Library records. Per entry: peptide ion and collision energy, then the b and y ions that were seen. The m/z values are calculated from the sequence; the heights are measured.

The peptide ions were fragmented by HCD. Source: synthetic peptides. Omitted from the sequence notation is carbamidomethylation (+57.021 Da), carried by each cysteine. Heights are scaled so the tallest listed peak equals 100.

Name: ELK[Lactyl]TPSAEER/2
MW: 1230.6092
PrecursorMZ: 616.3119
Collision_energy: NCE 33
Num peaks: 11
175.119 56 y1
243.134 5 b2
304.162 10 y2
344.667 7 y6^2
433.204 2 y3
443.250 12 b3
504.241 4 y4
591.273 8 y5
688.326 100 y6
789.374 44 y7
989.490 16 y8

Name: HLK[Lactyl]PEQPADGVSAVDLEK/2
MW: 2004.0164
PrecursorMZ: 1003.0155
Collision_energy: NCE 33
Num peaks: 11
147.113 36 y1
251.150 90 b2
276.155 30 y2
389.239 30 y3
451.266 84 b3
504.266 30 y4
805.420 33 b6
917.494 52 y9
1200.611 39 y12
1402.696 34 b13
1554.765 100 y15

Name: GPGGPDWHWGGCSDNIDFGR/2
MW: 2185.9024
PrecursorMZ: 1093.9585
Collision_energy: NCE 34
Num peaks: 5
155.081 47 b2
175.119 96 y1
212.103 100 b3
269.124 49 b4
366.177 98 b5

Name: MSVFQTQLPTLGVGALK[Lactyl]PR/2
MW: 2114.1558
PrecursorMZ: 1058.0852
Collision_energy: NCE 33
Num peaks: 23
175.119 4 y1
219.080 3 b2
272.172 14 y2
318.148 6 b3
465.217 3 b4
472.288 5 y3
585.372 1 y4
593.275 2 b5
656.409 2 y5
694.323 2 b6
713.430 8 y6
812.499 2 y7
822.381 2 b7
869.520 17 y8
935.466 2 b8
982.604 4 y9
1083.652 3 y10
1180.705 100 y11
1293.789 21 y12
1402.740 1 b13
1421.848 11 y13
1522.895 16 y14
1650.954 5 y15

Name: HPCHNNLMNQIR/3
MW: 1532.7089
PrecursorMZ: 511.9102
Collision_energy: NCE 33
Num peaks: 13
175.119 68 y1
235.119 20 b2
266.608 11 b4^2
288.203 11 y2
323.629 46 b5^2
380.651 100 b6^2
416.262 10 y3
530.305 82 y4
532.208 18 b4
661.345 82 y5
774.429 41 y6
888.472 14 y7
1002.515 16 y8

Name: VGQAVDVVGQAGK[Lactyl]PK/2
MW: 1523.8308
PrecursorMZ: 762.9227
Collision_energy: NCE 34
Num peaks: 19
147.113 14 y1
157.097 8 b2
244.166 48 y2
285.156 55 b3
356.193 56 b4
444.282 14 y3
455.261 8 b5
501.303 16 y4
570.288 18 b6
572.340 22 y5
669.357 10 b7
700.399 6 y6
757.420 71 y7
768.425 3 b8
856.489 65 y8
955.557 28 y9
1070.584 100 y10
1169.652 42 y11
1240.690 23 y12

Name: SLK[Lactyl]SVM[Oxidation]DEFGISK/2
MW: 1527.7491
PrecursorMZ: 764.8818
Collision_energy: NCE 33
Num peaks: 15
147.113 20 y1
201.123 36 b2
234.145 3 y2
347.229 2 y3
401.239 19 b3
564.766 11 y10^2
591.771 4 b10^2
664.824 34 y11^2
691.829 3 b12^2
849.402 3 b7
1125.513 4 b9
1128.524 100 y10
1182.535 6 b10
1328.640 49 y11
1382.651 16 b12

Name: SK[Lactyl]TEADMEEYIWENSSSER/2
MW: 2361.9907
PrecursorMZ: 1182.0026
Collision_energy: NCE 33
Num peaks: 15
175.119 19 y1
288.155 36 b2
389.203 26 b3
565.258 14 y5
679.301 31 y6
704.310 7 b6
808.343 29 y7
994.422 100 y8
1107.506 44 y9
1270.570 42 y10
1399.612 22 y11
1528.655 20 y12
1659.696 14 y13
1774.722 15 y14
1845.760 14 y15